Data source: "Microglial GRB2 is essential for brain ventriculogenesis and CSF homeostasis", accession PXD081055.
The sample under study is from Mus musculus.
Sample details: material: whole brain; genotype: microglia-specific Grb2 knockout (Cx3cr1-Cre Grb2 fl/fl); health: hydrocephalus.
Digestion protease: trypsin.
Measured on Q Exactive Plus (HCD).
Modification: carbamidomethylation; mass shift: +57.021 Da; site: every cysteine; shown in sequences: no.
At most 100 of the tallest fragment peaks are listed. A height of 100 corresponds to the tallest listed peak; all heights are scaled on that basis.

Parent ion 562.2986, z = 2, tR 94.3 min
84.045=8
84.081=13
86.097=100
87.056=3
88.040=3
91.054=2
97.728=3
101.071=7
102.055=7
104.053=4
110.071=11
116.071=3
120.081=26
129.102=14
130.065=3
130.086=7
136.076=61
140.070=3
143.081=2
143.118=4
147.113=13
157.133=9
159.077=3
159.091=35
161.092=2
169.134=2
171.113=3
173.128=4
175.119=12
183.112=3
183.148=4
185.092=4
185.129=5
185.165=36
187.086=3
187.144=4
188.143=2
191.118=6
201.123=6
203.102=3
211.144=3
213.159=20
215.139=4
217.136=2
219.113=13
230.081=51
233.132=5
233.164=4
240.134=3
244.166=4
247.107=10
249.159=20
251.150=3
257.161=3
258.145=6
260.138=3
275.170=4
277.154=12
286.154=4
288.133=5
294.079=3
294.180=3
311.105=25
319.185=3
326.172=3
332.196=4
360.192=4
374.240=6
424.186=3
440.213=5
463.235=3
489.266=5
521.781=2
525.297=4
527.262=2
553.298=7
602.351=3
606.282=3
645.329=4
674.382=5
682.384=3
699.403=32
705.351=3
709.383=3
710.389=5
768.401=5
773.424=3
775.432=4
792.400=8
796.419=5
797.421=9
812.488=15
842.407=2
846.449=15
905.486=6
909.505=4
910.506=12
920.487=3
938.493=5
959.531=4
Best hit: YM[Oxidation]LPLDNLK at M+1 (90%)
Matched intensity: 39% | Observed mass: 1122.583 Da (M+1 peak) | Stretches of unproven order: N7-L8
Interpreted peaks:
- 147.113: y1
- 374.240: y3
- 489.266: y4
- 602.351: y5
- 699.403: y6
- 812.488: y7
- 959.531: y8
- 311.105: b2
- 424.186: b3
- 129.102: y1-H2O
- 130.086: y1-NH3
- 247.107: b2-CH4SO
- 360.192: b3-CH4SO
- 326.172: internal PLD
- 440.213: internal PLDN
- 553.298: internal PLDNL
- 84.081: immonium K-NH3
- 86.097: immonium L/I
- 87.056: immonium N
- 88.040: immonium D
- 104.053: immonium M
- 136.076: immonium Y
Probably mixed in: AFLFQDVQR (2+, m/z 562.30): y1 175.119, b2 219.113, b3 332.196, y5 645.329, y6 792.400, y7 905.486